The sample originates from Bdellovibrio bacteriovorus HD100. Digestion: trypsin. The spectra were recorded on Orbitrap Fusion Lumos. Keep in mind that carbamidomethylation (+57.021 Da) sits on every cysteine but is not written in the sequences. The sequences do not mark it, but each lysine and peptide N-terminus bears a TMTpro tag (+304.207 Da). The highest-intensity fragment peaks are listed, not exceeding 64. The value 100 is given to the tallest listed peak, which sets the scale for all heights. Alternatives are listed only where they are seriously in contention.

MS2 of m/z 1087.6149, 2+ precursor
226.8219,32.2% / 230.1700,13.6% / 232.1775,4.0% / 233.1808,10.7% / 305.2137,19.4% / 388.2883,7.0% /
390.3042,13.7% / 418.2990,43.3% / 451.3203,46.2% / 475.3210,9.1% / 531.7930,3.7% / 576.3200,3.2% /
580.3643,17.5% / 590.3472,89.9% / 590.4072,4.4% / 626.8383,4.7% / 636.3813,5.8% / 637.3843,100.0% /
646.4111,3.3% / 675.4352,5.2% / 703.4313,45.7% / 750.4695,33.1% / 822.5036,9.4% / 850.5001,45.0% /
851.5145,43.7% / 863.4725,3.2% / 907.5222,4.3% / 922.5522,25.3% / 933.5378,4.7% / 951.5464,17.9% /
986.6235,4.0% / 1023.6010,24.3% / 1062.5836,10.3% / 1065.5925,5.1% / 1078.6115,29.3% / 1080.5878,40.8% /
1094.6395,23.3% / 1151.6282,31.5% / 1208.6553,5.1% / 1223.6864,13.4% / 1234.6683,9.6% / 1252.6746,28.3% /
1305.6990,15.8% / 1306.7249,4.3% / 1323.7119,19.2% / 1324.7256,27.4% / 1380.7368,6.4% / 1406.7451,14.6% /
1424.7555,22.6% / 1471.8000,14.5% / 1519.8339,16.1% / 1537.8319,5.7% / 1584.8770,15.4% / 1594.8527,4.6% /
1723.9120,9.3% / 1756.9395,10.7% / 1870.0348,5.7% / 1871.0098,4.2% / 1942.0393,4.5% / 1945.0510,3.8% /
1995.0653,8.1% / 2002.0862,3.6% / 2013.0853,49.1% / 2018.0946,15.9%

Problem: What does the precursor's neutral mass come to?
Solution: In daltons, 2173.215, from (m/z − 1.00728) × 2.

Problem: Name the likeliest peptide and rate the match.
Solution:
1. LGDLFTEATATIGEK	0.99

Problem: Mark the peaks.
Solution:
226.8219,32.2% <?> / 230.1700,13.6% <?> / 232.1775,4.0% <?> / 233.1808,10.7% <?> / 305.2137,19.4% <cleaved tag> / 388.2883,7.0% <?> /
390.3042,13.7% <a(1)> / 418.2990,43.3% <b(1)> / 451.3203,46.2% <y(1)> / 475.3210,9.1% <b(2)> / 531.7930,3.7% <?> / 576.3200,3.2% <?> /
580.3643,17.5% <y(2)> / 590.3472,89.9% <b(3)> / 590.4072,4.4% <?> / 626.8383,4.7% <?> / 636.3813,5.8% <?> / 637.3843,100.0% <y(3)> /
646.4111,3.3% <?> / 675.4352,5.2% <a(4)> / 703.4313,45.7% <b(4)> / 750.4695,33.1% <y(4)> / 822.5036,9.4% <a(5)> / 850.5001,45.0% <b(5)> /
851.5145,43.7% <y(5)> / 863.4725,3.2% <?> / 907.5222,4.3% <?> / 922.5522,25.3% <y(6)> / 933.5378,4.7% <b(6)-18> / 951.5464,17.9% <b(6)> /
986.6235,4.0% <?> / 1023.6010,24.3% <y(7)> / 1062.5836,10.3% <b(7)-18> / 1065.5925,5.1% <?> / 1078.6115,29.3% <p-18^2> / 1080.5878,40.8% <b(7)> /
1094.6395,23.3% <y(8)> / 1151.6282,31.5% <b(8)> / 1208.6553,5.1% <?> / 1223.6864,13.4% <y(9)> / 1234.6683,9.6% <b(9)-18> / 1252.6746,28.3% <b(9)> /
1305.6990,15.8% <b(10)-18> / 1306.7249,4.3% <y(10)-18> / 1323.7119,19.2% <b(10)> / 1324.7256,27.4% <y(10)> / 1380.7368,6.4% <?> / 1406.7451,14.6% <b(11)-18> /
1424.7555,22.6% <b(11)> / 1471.8000,14.5% <y(11)> / 1519.8339,16.1% <b(12)-18> / 1537.8319,5.7% <b(12)> / 1584.8770,15.4% <y(12)> / 1594.8527,4.6% <b(13)> /
1723.9120,9.3% <b(14)> / 1756.9395,10.7% <y(14)> / 1870.0348,5.7% <?> / 1871.0098,4.2% <?> / 1942.0393,4.5% <?> / 1945.0510,3.8% <?> /
1995.0653,8.1% <?> / 2002.0862,3.6% <?> / 2013.0853,49.1% <?> / 2018.0946,15.9% <?>

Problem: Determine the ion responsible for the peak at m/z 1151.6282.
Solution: Peak m/z 1151.6282 -> b(8): the first 8 residues (LGDLFTEA), charge 1+.

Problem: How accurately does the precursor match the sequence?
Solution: The m/z calculates to 1087.6136, so the error is +1.2 ppm.

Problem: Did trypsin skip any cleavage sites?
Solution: Zero missed sites.